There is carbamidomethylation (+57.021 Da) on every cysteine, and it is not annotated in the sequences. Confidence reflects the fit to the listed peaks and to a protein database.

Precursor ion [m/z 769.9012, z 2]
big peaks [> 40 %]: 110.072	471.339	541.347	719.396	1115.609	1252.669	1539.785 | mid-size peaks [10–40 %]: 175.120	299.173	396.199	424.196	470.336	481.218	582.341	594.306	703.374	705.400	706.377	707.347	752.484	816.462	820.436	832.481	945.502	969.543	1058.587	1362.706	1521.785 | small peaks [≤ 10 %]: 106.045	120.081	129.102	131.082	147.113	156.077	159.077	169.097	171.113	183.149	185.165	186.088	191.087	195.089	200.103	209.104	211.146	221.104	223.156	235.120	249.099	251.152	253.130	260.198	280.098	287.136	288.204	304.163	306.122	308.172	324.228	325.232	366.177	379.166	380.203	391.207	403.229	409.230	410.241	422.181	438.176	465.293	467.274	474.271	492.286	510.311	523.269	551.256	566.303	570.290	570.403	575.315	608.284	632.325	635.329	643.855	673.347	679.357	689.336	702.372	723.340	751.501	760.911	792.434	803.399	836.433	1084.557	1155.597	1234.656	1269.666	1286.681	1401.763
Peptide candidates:
1. SAQHGIEIQTAVER | 99%
Formula: C64H107N21O23 | Monoisotopic mass: 1537.7849 Da | Mass error: +1.9 ppm | Share of listed intensity explained: 40% | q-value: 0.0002 | Taxon: Streptomyces rimosus
What each peak is: y10 = 1115.609, y11 = 1252.669, immonium H = 110.072, y8 = 945.502, y1 = 175.120, y9 = 1058.587, y12-H2O = 1362.706, y7 = 816.462, b5 = 481.218, b4 = 424.196, a4 = 396.199, y6 = 703.374, b6 = 594.306, b2 = 159.077, b7 = 723.340, y11-H2O = 1234.656, a6 = 566.303, y5 = 575.315, b3 = 287.136, y2 = 304.163, int HGI = 308.172, y4 = 474.271, a2 = 131.082, y3 = 403.229, b8 = 836.433

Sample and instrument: The sample was sourced from Streptomyces rimosus subsp. rimosus. Experimental condition: material: cells. Proteolysis was carried out with trypsin. Spectra from Q Exactive HF. Peaks come from MaxQuant's processed lists, in which most multiply charged fragments are given as 1+.